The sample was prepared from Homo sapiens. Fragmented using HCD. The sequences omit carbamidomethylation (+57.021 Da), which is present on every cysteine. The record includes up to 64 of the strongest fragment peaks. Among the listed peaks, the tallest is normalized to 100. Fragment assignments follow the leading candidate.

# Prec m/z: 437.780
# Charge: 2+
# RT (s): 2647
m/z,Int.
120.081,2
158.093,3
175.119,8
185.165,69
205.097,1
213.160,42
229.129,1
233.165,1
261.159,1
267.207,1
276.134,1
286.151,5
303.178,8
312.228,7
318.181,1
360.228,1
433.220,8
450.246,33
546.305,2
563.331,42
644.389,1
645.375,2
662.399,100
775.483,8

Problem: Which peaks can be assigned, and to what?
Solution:
| m/z | ion |
|---|---|
| 175.119 | y1 +R |
| 303.178 | y3 +GA |
| 450.246 | y4 +F |
| 563.331 | y5 +L |
| 662.399 | y6 +V |
| 775.483 | y7 +I |
| 213.160 | b2 +VI |
| 312.228 | b3 +V |
| 158.093 | y1-NH3 |
| 229.129 | y2-NH3 |
| 286.151 | y3-NH3 |
| 433.220 | y4-NH3 |
| 546.305 | y5-NH3 |
| 645.375 | y6-NH3 |
| 185.165 | a2 |
| 205.097 | int FG |
| 233.165 | int LF-CO |
| 261.159 | int LF |
| 276.134 | int FGA |
| 318.181 | int LFG |
| 360.228 | int VLF |
| 120.081 | immonium F |

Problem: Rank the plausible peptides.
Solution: VIVLFGAR
Certainty: 99%
Close rivals: nothing close

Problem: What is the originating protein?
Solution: 2-hydroxyacyl-CoA lyase 1 (HACL1, Q9UJ83), residues 275 to 282.

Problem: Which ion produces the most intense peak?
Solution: The signal at m/z 662.399 is annotated y6: the last 6 residues (VLFGAR), charge 1+.